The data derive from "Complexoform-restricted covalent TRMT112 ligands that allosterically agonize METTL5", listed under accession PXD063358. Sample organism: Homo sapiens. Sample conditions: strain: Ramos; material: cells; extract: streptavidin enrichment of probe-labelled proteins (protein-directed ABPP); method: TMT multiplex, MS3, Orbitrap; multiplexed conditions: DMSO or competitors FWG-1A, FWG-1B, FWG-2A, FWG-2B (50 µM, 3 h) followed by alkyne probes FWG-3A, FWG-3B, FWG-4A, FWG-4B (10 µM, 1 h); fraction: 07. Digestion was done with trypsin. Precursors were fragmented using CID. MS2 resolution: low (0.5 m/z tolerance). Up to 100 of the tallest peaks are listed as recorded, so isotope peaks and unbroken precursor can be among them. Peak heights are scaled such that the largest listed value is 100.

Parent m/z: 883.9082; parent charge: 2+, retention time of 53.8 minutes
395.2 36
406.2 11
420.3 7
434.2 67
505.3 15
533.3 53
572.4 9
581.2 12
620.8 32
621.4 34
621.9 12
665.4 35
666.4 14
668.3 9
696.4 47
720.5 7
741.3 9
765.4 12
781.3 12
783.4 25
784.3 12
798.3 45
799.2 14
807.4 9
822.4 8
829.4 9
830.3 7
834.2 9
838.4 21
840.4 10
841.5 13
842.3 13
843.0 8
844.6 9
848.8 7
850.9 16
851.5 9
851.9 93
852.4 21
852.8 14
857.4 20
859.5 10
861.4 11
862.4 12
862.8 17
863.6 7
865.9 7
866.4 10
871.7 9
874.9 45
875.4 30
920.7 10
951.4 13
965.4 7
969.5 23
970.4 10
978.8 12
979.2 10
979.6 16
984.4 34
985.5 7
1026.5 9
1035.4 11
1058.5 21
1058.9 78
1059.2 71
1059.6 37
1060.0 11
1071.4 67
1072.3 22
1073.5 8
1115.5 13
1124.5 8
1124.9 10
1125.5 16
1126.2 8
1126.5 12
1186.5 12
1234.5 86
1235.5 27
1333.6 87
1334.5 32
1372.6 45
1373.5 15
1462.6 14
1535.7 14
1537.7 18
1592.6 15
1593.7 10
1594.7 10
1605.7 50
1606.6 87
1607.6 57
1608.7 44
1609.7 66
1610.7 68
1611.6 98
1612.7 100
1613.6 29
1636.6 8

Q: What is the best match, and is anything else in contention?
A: (tmtpro)-EVYSWGC(cam)GEYGR
Chance of being right: 99%

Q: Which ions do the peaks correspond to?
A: 395.2 is y3; 406.2 is a1; 434.2 is b1; 505.3 is a2; 533.3 is b2; 581.2 is y5; 668.3 is a3; 696.4 is b3; 741.3 is y6; 765.4 is b4-H2O; 783.4 is b4; 784.3 is b4 isotope; 798.3 is y7; 799.2 is y7 isotope; 874.9 is precursor-H2O^2+; 951.4 is b5-H2O; 969.5 is b5; 970.4 is b5 isotope; 984.4 is y8; 985.5 is y8 isotope; 1026.5 is b6; 1071.4 is y9; 1072.3 is y9 isotope; 1186.5 is b7; 1234.5 is y10; 1235.5 is y10 isotope; 1333.6 is y11; 1334.5 is y11 isotope; 1372.6 is b9; 1373.5 is b9 isotope; 1535.7 is b10; 1592.6 is b11; 1593.7 is b11 isotope

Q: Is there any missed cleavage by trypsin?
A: No site was missed.

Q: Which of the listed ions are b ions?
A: b1, b2, b3, b4, b5, b6, b7, b9, b10 and b11.